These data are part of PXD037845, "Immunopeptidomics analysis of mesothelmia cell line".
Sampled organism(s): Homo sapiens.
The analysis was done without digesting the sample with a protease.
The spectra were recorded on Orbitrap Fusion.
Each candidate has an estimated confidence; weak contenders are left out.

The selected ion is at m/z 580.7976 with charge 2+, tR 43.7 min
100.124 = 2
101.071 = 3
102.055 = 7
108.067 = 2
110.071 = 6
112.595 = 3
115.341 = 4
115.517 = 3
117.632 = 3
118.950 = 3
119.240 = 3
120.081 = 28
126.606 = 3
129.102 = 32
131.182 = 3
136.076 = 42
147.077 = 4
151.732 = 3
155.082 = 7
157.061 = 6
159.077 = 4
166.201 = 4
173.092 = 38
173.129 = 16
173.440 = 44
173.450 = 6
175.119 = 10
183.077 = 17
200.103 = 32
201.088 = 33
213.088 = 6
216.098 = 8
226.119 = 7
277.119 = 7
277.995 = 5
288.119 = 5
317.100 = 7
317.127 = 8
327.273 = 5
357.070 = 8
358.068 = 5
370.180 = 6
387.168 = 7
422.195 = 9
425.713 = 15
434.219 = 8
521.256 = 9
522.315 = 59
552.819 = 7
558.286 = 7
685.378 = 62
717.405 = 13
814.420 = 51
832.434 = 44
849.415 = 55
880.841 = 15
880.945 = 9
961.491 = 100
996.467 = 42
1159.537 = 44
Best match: AQFEYPIHR (confidence 99%)
Chemical formula: C54H77N15O14
Monoisotopic mass: 1159.5774 Da
Error: +2.8 ppm
Matched intensity: 48%
Source protein: Transcriptional activator MN1 (MN1, Q10571)
Organism: Homo sapiens
What each peak is:
100.124 = 2 "?"
101.071 = 3 "Q immonium"
102.055 = 7 "E immonium"
108.067 = 2 "?"
110.071 = 6 "H immonium"
112.595 = 3 "?"
115.341 = 4 "?"
115.517 = 3 "?"
117.632 = 3 "?"
118.950 = 3 "?"
119.240 = 3 "?"
120.081 = 28 "F immonium"
126.606 = 3 "?"
129.102 = 32 "?"
131.182 = 3 "?"
136.076 = 42 "Y immonium"
147.077 = 4 "?"
151.732 = 3 "?"
155.082 = 7 "?"
157.061 = 6 "?"
159.077 = 4 "?"
166.201 = 4 "?"
173.092 = 38 "?"
173.129 = 16 "?"
173.440 = 44 "?"
173.450 = 6 "?"
175.119 = 10 "y1"
183.077 = 17 "b2-NH3"
200.103 = 32 "b2"
201.088 = 33 "?"
213.088 = 6 "?"
216.098 = 8 "?"
226.119 = 7 "?"
277.119 = 7 "int. FE"
277.995 = 5 "?"
288.119 = 5 "?"
317.100 = 7 "?"
317.127 = 8 "?"
327.273 = 5 "?"
357.070 = 8 "?"
358.068 = 5 "?"
370.180 = 6 "?"
387.168 = 7 "?"
422.195 = 9 "?"
425.713 = 15 "?"
434.219 = 8 "?"
521.256 = 9 "?"
522.315 = 59 "y4"
552.819 = 7 "?"
558.286 = 7 "?"
685.378 = 62 "y5"
717.405 = 13 "?"
814.420 = 51 "y6"
832.434 = 44 "?"
849.415 = 55 "b7"
880.841 = 15 "?"
880.945 = 9 "?"
961.491 = 100 "y7"
996.467 = 42 "?"
1159.537 = 44 "?"